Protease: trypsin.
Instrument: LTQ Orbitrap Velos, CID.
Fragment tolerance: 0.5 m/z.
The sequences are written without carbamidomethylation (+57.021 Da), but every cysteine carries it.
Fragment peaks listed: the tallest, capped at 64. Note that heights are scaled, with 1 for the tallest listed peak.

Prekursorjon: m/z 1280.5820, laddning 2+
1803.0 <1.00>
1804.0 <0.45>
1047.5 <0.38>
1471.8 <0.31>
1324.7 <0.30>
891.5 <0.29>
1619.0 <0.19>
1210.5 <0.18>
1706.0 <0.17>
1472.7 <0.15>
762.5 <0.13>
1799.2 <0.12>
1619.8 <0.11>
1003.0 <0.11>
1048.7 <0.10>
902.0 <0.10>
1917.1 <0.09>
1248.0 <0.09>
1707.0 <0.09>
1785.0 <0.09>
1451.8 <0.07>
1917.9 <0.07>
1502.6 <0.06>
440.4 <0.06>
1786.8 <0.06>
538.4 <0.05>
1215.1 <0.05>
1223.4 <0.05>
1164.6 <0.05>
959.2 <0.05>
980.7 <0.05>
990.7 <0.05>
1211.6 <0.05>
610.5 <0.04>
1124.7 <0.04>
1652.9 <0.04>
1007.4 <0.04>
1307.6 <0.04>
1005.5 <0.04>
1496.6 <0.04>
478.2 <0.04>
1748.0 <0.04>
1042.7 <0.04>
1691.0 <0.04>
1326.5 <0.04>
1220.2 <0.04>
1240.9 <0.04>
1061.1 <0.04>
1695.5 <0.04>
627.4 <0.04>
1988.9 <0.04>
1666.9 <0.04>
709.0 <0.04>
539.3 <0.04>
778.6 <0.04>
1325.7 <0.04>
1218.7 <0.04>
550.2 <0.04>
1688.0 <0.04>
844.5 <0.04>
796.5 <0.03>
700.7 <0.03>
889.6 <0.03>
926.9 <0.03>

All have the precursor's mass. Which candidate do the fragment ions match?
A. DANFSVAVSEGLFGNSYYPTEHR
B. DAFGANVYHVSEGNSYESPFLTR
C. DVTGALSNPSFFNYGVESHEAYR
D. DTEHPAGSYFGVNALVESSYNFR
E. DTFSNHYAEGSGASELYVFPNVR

Choice C (DVTGALSNPSFFNYGVESHEAYR). How many b and y ions does each candidate match? 2 for A, 2 for B, 16 for C, 4 for D and 4 for E.

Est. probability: 90%
Peak labels:
| m/z | ion |
|---|---|
| 1803.0 | y15 |
| 1804.0 | y15 iso1 |
| 1047.5 | y9 |
| 1471.8 | y12 |
| 1324.7 | y11 |
| 891.5 | y7 |
| 1619.0 | y13 |
| 1210.5 | y10 |
| 1706.0 | y14 |
| 1472.7 | y12 iso1 |
| 762.5 | y6 |
| 1799.2 | b17 |
| 1048.7 | y9 iso1 |
| 902.0 | y15^2 |
| 1917.1 | y16 |
| 1707.0 | y14 iso1 |
| 1785.0 | y15-H2O |
| 1917.9 | y16 iso1 |
| 538.4 | y4 |
| 1223.4 | y22^2 |
| 959.2 | y16^2 |
| 990.7 | y8 |
| 1211.6 | y10 iso1 |
| 1652.9 | b16-NH3 |
| 1307.6 | y11-NH3 |
| 1325.7 | y11 iso1 |
| 1218.7 | b12-H2O |
| 1688.0 | y14-H2O |